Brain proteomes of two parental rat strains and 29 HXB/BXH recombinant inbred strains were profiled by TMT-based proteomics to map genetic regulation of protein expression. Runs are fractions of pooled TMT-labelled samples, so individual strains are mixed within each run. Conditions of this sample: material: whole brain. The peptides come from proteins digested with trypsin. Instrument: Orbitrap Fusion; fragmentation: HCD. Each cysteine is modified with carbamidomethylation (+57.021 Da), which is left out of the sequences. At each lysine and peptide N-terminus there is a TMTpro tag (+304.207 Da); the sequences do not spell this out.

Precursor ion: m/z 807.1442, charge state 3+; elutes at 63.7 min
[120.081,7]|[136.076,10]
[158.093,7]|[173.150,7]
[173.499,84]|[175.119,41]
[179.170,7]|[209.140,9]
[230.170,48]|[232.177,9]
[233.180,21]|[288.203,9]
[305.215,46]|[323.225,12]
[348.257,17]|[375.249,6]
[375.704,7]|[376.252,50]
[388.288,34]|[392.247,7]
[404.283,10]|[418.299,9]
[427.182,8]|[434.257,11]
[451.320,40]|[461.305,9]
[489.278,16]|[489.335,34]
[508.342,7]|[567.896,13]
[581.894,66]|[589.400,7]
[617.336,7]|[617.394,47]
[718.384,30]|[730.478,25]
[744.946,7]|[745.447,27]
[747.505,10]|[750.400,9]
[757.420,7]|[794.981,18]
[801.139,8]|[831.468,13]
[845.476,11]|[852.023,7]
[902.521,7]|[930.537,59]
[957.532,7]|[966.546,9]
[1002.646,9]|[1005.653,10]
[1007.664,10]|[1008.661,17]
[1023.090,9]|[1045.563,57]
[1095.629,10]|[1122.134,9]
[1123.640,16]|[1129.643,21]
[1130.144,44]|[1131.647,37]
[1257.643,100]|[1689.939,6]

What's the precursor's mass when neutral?
First m/z − 1.00728, then × 3: 2418.411 Da.

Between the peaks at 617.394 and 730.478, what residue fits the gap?
The gap comes to 113.084. The residue that fits is leucine or isoleucine (L/I), residue mass 113.084.

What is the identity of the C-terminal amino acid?
R = arginine.

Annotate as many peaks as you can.
y1	175.119
y2	288.203
y4	489.278
y5	617.336
y6	718.384
y7	831.468
y8	930.537
y9	1045.563
y11	1257.643
y12	1689.939
y12++	845.476
b1	376.252
b2	489.335
b3	617.394
b4	730.478
b5++	581.894
b8++	745.447
b9++	794.981
y1-NH3	158.093
y14-NH3++	957.532
a1	348.257
a3	589.400
precursor-H2O+++	801.139
internal-PDDV	427.182
tag ion	305.215

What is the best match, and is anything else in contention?
ALQLKPDDVITQSNLR
Confidence: 0.99
Alternatives: none

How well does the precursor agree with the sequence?
The expected m/z is 807.1437, making the error +0.7 ppm.

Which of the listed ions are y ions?
y1, y2, y4, y5, y6, y7, y8, y9, y11 and y12.

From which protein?
dolichyl-phosphate-mannose--protein mannosyltransferase (Tmtc2, A0A8I6ALM4), residues 805 to 820.